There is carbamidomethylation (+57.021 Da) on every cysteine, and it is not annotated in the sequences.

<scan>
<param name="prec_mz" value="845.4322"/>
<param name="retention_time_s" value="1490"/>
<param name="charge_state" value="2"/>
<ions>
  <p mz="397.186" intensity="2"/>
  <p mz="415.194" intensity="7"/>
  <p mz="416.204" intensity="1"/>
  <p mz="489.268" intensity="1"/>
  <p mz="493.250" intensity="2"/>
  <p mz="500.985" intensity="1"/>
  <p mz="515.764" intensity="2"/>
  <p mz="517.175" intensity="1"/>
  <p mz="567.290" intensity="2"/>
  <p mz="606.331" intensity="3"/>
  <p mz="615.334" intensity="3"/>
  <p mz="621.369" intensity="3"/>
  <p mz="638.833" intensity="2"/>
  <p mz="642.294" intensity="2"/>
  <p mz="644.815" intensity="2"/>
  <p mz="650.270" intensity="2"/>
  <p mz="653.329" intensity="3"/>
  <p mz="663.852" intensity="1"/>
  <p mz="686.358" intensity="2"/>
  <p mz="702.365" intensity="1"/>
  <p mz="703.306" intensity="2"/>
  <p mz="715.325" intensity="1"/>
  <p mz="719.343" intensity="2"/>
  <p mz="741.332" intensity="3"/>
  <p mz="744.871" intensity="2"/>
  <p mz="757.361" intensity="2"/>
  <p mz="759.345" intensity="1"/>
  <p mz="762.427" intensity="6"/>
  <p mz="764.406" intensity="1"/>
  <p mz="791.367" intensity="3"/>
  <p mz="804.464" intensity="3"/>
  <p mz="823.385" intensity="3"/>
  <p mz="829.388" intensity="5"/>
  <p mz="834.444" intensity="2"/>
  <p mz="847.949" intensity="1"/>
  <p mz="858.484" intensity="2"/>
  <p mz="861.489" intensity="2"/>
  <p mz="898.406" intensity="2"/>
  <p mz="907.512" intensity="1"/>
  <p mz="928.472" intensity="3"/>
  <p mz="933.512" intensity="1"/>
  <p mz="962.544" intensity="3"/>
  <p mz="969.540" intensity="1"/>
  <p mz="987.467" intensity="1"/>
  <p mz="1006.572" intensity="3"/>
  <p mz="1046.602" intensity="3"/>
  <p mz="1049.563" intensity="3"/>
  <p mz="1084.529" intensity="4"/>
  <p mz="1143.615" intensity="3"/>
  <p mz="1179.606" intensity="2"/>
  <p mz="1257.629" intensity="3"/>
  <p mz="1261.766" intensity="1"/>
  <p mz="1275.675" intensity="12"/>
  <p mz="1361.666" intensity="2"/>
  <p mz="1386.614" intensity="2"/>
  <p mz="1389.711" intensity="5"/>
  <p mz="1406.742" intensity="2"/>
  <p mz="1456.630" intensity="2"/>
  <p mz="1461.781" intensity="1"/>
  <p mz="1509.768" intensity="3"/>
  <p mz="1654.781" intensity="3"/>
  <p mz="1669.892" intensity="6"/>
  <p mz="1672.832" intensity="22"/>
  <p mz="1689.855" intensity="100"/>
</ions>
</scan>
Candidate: TQANPESTVGVLAM(ox)AGK
Posterior probability: 99%
Next best: none
Mass error: +5.6 ppm | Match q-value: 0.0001 | Observed mass: 1688.850 Da | Stretches of unproven order: T1-A3, P5-E6, G10-V11, A13-K17
Matched peaks: b4-H2O (397.186), b4 (415.194), y5 (493.250), y6 (606.331), y14-H2O 2+ (686.358), y8 (762.427), y9 (861.489), y10 (962.544), y11 (1049.563), b11 (1084.529), b12-H2O (1179.606), y13-H2O (1257.629), y13 (1275.675), y14 (1389.711), parent (1689.855)

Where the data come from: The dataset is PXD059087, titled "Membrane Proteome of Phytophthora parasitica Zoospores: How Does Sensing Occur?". Organism(s): Phytophthora nicotianae. Digestion: trypsin. Source instrument: timsTOF Pro.